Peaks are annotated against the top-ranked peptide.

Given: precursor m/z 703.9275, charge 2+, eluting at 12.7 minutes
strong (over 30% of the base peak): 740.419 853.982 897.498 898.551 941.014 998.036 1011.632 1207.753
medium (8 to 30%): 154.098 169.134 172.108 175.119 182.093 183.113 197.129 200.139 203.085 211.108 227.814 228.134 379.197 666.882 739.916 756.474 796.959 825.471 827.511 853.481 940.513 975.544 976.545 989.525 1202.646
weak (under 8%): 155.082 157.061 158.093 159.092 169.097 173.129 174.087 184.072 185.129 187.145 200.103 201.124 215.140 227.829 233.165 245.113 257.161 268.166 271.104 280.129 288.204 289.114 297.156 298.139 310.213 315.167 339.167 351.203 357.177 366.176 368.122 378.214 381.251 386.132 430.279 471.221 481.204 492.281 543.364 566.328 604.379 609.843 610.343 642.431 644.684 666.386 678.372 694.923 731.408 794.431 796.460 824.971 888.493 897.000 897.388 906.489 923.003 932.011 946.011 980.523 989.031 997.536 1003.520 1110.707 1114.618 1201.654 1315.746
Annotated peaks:
175.12  y1
288.20  y2
430.28  y4
543.36  y5
642.43  y6
756.47  y7
827.51  y8
898.55  y9
1011.63  y10
1110.71  y11
1207.75  y12
604.38  y12 2+
200.10  b2
297.16  b3
158.09  y1-NH3
182.09  b2-H2O
280.13  b3-NH3
378.21  b4-H2O
379.20  b4-NH3
492.28  b5-NH3
172.11  a2
694.92  precursor-H2O 2+
268.17  int(APV)
310.21  int(PVL)
381.25  int(APVL)
566.33  int(PVLAAN)
Shortlist: {"QAPVLAANVLAALR": "high, 99%"}
Mods: none
Elemental formula: C63H111N19O17
Precursor mass error: -0.1 ppm
Explained intensity: 28%
Cleavages seen: 11 of 13
Measured neutral mass: 1405.840 Da
Order taken from the database: Q1-A2

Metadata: Bacterial colonies isolated from retail chicken meat, screened with a chromogenic hippuricase assay for Campylobacter jejuni, were analysed by shotgun proteomics to verify species identity. Isolates with both positive and negative enzymatic results were included. Digestion was done with trypsin. The experiment used Orbitrap Exploris 240 as its mass spectrometer.